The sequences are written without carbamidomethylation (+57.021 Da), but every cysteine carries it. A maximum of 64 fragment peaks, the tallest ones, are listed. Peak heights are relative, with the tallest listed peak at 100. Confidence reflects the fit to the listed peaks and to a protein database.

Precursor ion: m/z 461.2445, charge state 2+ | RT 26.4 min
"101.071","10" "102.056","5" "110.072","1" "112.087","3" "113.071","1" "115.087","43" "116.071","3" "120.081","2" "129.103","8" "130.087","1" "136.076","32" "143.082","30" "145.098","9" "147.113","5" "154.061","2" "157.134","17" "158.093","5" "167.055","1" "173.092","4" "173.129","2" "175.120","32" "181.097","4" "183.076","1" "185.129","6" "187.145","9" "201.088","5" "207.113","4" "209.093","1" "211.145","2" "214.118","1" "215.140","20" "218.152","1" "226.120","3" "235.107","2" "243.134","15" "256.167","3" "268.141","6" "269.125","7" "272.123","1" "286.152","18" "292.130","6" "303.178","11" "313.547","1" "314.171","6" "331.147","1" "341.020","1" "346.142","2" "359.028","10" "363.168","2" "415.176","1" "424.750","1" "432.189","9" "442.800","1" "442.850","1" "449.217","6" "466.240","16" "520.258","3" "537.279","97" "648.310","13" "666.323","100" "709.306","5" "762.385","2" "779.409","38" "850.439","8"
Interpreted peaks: {"y1": 175.120, "y2": 303.178, "y3": 466.240, "y4": 537.279, "y5": 666.323, "y6": 779.409, "y7": 850.439, "b2": 143.082, "b3": 256.167, "y1-NH3": 158.093, "y2-NH3": 286.152, "y3-NH3": 449.217, "y4-NH3": 520.258, "y5-H2O": 648.310, "y6-NH3": 762.385, "a2": 115.087, "internal AL-CO": 157.134, "internal EA-CO": 173.092, "internal EA-H2O": 183.076, "internal AL": 185.129, "internal EA": 201.088, "internal AY-CO": 207.113, "internal LE-CO": 215.140, "internal AY": 235.107, "internal LE": 243.134, "internal YQ": 292.130, "internal ALE": 314.171, "internal AYQ": 363.168, "immonium Q": 101.071, "immonium E": 102.056, "immonium R-NH3": 112.087, "immonium Y": 136.076}
Best match: AALEAYQR 99%
Elemental formula: C40H64N12O13; Precursor mass error: +3.1 ppm; Matched intensity: 84%; Bonds covered: 7 of 7; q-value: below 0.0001; Order taken from the database: none

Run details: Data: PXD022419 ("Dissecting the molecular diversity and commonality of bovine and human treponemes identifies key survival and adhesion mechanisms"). The peptides come from proteins digested with trypsin. Instrument | Q Exactive.